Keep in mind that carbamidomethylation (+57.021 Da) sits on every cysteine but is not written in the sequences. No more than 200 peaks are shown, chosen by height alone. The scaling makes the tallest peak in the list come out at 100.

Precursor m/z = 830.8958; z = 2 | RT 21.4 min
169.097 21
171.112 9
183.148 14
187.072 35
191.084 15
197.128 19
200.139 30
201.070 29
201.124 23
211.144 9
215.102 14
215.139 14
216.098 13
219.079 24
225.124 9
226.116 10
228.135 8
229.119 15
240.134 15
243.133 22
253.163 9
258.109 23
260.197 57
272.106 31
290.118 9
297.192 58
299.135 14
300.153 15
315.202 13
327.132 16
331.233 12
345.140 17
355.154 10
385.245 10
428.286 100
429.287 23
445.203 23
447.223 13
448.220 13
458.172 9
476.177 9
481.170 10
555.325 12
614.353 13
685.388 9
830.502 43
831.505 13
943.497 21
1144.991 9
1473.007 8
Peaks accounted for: 191.08 is a2+ | 201.07 is b2-H2O+ | 216.10 is internal SAG | 219.08 is b2+ | 258.11 is internal AGE | 260.20 is y2+ | 272.11 is b3-H2O+ | 290.12 is b3+ | 297.19 is internal PAK | 300.15 is internal GEL | 331.23 is y3+ | 345.14 is internal SAGE | 428.29 is y4+ | 429.29 is y4+ iso1 | 458.17 is b5-H2O+ | 476.18 is b5+ | 614.35 is y6+ | 685.39 is y7+ | 943.50 is y10+
Interpretation: MSAGELESGNAGEPAKL (99%)
Elemental formula: C68H113N19O27S
Calculated monoisotopic mass: 1659.7774 Da
Precursor mass error: -0.2 ppm
Share of listed intensity explained: 50%
Bonds covered: 9 of 16
Neutral mass: 1659.777 Da

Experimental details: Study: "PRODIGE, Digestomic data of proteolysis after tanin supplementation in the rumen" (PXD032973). Sample from Medicago x varia. Digestion protocol: none (no protease).